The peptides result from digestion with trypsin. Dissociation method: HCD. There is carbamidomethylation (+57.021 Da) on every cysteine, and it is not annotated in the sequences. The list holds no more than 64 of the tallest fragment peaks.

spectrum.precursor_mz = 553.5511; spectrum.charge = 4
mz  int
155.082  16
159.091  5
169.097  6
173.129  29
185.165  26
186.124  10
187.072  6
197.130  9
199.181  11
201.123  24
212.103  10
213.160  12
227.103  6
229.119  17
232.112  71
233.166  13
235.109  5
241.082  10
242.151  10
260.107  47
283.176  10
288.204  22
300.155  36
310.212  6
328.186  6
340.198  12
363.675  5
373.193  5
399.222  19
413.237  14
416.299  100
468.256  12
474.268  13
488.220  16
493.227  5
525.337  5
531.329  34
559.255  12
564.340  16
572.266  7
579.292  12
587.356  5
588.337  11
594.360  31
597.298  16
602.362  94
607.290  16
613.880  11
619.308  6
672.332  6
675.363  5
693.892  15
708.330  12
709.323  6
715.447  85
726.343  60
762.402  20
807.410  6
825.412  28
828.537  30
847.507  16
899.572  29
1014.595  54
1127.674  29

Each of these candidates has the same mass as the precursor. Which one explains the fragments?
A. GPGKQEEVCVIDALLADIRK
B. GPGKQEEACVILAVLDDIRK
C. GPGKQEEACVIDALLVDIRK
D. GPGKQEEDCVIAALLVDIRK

The answer is A, GPGKQEEVCVIDALLADIRK. Matched b and y ions per candidate: 20 for A, 9 for B, 9 for C and 10 for D.

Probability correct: 0.99
Peak annotations:
mz,ion
416.299,y3
602.362,y5
715.447,y6
232.112,internal VC-CO
726.343,b7
1014.595,y9
260.107,internal VC
300.155,internal IDA
531.329,y4
828.537,y7
899.572,y8
1127.674,y10
825.412,b8
185.165,internal VI-CO
201.123,internal EV-CO
399.222,internal VIDA
229.119,internal EV
488.220,internal EVCV
564.340,y10++
155.082,b2
597.298,b6
693.892,y12++
413.237,internal IDAL
468.256,b5
579.292,b6-H2O
340.198,b4
213.160,internal VI
708.330,b7-H2O
613.880,y11++
212.103,b3
283.176,internal PGK
186.124,internal GK
328.186,internal VID
187.072,internal DA
373.193,internal CVI
363.675,b7++
493.227,b9++